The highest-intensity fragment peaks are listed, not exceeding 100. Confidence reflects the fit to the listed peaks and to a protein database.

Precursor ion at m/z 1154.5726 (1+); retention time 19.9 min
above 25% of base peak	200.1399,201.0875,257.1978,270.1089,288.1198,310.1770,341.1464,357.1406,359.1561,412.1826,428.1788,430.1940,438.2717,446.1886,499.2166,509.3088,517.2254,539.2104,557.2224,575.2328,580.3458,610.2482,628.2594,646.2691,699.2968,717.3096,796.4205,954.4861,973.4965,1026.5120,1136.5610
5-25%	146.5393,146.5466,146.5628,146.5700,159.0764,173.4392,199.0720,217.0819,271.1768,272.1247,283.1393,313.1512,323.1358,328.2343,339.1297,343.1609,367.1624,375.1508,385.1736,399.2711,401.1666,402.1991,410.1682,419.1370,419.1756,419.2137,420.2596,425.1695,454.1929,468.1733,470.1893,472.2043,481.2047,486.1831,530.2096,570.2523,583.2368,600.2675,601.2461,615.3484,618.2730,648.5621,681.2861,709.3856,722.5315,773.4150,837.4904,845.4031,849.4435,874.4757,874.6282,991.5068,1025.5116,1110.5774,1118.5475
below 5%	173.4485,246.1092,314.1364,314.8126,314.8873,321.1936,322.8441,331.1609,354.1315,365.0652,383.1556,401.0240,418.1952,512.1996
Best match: AESASEAAKKY
Confidence: 0.99
Molecular formula: C49H79N13O19
Monoisotopic mass: 1153.5615 Da
Precursor error: +3.3 ppm
Explained intensity: 59%
Backbone bonds with an ion: 9 of 10
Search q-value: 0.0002
Species: Homo sapiens
Ions assigned: internal-SA 159.0764, internal-ES-H2O 199.0720, internal-AK 200.1399, b2 201.0875, internal-ES 217.0819, internal-SAS 246.1092, internal-KK 257.1978, internal-AAK 271.1768, internal-EAA 272.1247, b3 288.1198, y2 310.1770, internal-AKK 328.2343, a4 331.1609, b4 359.1561, internal-ESAS 375.1508, internal-AAKK 399.2711, a5 418.1952, y3-H2O 420.2596, b5-H2O 428.1788, y3 438.2717, b5 446.1886, y4 509.3088, b6-H2O 557.2224, b6 575.2328, y5 580.3458, a7 618.2730, b7-H2O 628.2594, b7 646.2691, b8-H2O 699.2968, y6 709.3856, b8 717.3096, y7 796.4205, b9 845.4031, y8-H2O 849.4435, y9 954.4861, b10 973.4965, precursor-H2O 1136.5610

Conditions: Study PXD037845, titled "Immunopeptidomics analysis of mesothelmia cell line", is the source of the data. Organism of origin: Homo sapiens. The workflow contained no protease digestion step. The measurements were made on Orbitrap Fusion.